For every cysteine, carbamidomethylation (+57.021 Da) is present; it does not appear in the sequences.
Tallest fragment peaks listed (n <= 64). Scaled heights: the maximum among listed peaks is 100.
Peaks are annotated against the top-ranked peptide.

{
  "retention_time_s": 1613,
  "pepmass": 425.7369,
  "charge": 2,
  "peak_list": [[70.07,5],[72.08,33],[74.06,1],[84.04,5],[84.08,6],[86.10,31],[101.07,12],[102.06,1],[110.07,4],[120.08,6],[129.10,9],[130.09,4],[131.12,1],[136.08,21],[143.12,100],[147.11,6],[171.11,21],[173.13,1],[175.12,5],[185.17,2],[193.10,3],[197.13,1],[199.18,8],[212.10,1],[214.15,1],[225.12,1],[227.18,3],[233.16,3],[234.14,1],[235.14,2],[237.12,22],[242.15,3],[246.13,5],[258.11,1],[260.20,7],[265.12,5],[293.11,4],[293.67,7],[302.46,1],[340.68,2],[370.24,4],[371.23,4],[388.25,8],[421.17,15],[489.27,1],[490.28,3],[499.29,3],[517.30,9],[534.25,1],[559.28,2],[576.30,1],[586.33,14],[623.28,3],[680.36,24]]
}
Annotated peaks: imm. V 72.08, imm. E-18 84.04, imm. K-17 84.08, imm. L/I 86.10, imm. Q 101.07, imm. E 102.06, y1-18 129.10, y1-17 130.09, imm. Y 136.08, a2 143.12, y1 147.11, b2 171.11, QL-28 internal 214.15, QL internal 242.15, EQ internal 258.11, y2 260.20, YE-28 internal 265.12, YE internal 293.11, y5(2+) 340.68, y3-18 370.24, y3-17 371.23, y3 388.25, YEQ internal 421.17, y4-18 499.29, y4 517.30, YEQL internal 534.25, y5 680.36
Proposed sequence: AVYEQLK
Estimated confidence: very strong
Other possibilities: nothing close
Modified residues: none | Error: -0.4 ppm | Intensity explained: 76% | Bonds covered: 5 of 6 | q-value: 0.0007

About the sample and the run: Species: Nasonia vitripennis. The digestion used trypsin. Data were collected on Q Exactive HF.